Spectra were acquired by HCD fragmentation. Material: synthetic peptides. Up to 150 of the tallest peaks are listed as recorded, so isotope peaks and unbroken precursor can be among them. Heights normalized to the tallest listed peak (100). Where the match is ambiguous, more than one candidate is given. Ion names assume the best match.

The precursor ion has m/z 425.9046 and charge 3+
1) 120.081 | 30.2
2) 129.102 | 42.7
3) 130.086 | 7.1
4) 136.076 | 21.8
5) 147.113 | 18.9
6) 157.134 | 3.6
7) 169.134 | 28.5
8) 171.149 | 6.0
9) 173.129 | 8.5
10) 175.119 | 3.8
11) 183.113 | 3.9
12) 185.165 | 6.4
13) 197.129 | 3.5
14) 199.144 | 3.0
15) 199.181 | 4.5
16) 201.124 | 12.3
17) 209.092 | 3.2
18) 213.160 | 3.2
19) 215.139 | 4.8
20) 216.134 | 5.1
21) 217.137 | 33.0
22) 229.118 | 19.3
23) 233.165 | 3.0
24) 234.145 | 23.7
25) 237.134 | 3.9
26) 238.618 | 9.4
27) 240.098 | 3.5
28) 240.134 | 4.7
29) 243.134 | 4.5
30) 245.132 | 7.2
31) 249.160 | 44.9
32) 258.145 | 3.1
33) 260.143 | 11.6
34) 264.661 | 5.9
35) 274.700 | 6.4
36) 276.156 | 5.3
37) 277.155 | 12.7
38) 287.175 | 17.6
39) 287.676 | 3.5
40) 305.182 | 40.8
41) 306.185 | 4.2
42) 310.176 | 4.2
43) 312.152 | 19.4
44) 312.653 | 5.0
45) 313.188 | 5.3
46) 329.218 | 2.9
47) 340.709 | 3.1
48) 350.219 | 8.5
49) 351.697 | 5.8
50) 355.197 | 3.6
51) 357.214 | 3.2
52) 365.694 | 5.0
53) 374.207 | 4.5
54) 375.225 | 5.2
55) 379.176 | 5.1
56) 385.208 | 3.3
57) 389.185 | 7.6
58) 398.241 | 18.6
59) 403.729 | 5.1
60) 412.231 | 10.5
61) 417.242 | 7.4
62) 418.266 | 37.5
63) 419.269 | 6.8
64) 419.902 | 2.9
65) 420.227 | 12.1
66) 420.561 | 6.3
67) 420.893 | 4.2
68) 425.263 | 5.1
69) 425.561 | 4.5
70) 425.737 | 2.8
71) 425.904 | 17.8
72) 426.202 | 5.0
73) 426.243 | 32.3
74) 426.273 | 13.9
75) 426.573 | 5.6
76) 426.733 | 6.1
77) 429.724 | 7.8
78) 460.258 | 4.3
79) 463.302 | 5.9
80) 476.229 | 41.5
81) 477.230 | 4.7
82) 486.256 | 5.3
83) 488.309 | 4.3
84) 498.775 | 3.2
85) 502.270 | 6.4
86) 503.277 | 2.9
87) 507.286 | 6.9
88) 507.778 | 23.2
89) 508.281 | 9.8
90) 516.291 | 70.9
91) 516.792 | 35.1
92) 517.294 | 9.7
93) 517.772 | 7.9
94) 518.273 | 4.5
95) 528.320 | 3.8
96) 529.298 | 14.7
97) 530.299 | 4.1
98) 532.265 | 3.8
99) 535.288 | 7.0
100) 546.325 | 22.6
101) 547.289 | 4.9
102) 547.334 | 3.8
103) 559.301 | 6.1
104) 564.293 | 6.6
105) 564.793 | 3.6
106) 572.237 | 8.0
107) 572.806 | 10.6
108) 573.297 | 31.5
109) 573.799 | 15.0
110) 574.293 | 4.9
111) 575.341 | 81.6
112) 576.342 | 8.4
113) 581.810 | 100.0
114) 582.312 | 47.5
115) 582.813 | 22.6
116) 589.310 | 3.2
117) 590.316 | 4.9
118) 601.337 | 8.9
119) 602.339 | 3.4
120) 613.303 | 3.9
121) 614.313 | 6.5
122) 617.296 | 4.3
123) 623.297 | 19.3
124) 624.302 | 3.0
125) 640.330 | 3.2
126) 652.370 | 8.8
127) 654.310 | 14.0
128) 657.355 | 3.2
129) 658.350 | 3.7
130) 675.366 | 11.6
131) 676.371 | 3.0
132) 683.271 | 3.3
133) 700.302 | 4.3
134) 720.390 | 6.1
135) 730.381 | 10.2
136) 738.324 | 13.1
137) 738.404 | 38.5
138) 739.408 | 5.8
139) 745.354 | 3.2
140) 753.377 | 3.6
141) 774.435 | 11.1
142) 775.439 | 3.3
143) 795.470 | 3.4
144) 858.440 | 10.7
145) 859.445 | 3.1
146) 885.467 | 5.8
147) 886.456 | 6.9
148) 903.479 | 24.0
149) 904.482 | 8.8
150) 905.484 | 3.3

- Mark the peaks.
  129.102 is y1-H2O, 130.086 is y1-NH3, 147.113 is y1, 201.124 is y4-NH3²⁺, 216.134 is y2-H2O, 217.137 is a2, 229.118 is int(EV), 234.145 is y2, 240.134 is int(KE-H2O), 245.132 is b2, 258.145 is int(KE), 260.143 is int(MK), 264.661 is y5-H2O²⁺, 287.175 is y3-H2O, 305.182 is y3, 306.185 is y3 M+1, 313.188 is int(QLA), 357.214 is int(KEV), 365.694 is b6²⁺, 389.185 is int(MKE), 418.266 is y4, 419.269 is y4 M+1, 419.902 is parent-H2O³⁺, 420.227 is parent-NH3³⁺, 420.561 is parent-NH3³⁺ M+1, 420.893 is parent-NH3³⁺ M+2, 425.904 is parent³⁺, 429.724 is b7²⁺, 486.256 is int(KEVE), 502.270 is b4, 503.277 is b4 M+1, 507.286 is y9-H2O²⁺, 507.778 is y9-NH3²⁺, 508.281 is y9-NH3²⁺ M+1, 516.291 is y9²⁺, 516.792 is y9²⁺ M+1, 517.294 is y9²⁺ M+2, 528.320 is y5-H2O, 529.298 is y5-NH3, 530.299 is y5-NH3 M+1, 546.325 is y5, 572.806 is y10-H2O²⁺, 573.297 is y10-NH3²⁺, 573.799 is y10-NH3²⁺ M+1, 581.810 is y10²⁺, 582.312 is y10²⁺ M+1, 582.813 is y10²⁺ M+2, 601.337 is b5, 602.339 is b5 M+1, 657.355 is y6-H2O, 675.366 is y6, 676.371 is y6 M+1, 730.381 is b6, 774.435 is y7, 775.439 is y7 M+1, 858.440 is b7, 859.445 is b7 M+1, 885.467 is y8-H2O, 886.456 is y8-NH3, 903.479 is y8, 904.482 is y8 M+1, 905.484 is y8 M+2

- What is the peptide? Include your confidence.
  LMKEVEQLASK
Confidence: near certain, 99%

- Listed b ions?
  b2, b4, b5, b6 and b7.

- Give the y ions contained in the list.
  y1, y2, y3, y4, y5, y6, y7, y8, y9 and y10.

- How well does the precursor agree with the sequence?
  We calculate m/z 425.9041, so the error is +1.2 ppm.